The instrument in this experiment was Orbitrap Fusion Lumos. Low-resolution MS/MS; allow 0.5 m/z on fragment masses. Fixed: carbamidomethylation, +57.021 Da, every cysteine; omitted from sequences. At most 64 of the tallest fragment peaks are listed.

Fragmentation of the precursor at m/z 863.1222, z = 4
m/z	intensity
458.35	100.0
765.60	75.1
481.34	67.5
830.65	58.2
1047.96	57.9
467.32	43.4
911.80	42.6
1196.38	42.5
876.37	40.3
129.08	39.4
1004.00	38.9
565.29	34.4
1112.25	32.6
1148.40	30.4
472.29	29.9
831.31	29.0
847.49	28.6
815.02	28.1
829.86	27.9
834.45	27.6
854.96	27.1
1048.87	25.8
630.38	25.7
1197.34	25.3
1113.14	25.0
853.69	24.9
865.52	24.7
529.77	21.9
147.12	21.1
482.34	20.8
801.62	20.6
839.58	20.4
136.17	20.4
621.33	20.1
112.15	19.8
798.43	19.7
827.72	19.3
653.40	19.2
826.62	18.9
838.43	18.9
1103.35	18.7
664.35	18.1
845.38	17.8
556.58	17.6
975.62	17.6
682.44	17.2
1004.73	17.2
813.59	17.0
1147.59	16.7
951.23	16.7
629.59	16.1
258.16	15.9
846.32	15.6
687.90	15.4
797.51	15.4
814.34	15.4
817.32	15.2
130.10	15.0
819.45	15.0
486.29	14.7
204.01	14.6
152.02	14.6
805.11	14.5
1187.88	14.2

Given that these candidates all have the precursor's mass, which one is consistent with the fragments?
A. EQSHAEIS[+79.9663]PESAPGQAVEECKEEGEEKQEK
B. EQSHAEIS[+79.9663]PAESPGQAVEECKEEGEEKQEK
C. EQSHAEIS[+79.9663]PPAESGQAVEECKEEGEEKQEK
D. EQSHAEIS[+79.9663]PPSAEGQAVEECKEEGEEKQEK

Candidate C, EQSHAEIS[+79.9663]PPAESGQAVEECKEEGEEKQEK. b and y ion matches: 16 for A, 18 for B, 20 for C and 18 for D.

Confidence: 90%
Other contenders: EQS[+79.9663]HAEISPPAESGQAVEECKEEGEEKQEK (confidence 5%)
Matched peaks under the best match: {"147.12": "y1", "847.49": "y7", "826.62": "y13++", "911.80": "y15++", "975.62": "y16++", "1004.00": "y17++", "1047.96": "y18++", "1112.25": "y19++", "1147.59": "y20++", "765.60": "y20+++", "1196.38": "y21++", "258.16": "b2", "682.44": "b6", "815.02": "b15++", "129.08": "y1-H2O", "481.34": "b9-H3PO4++", "529.77": "b10-H3PO4++", "565.29": "b11-H3PO4++", "801.62": "b16-H3PO4++"}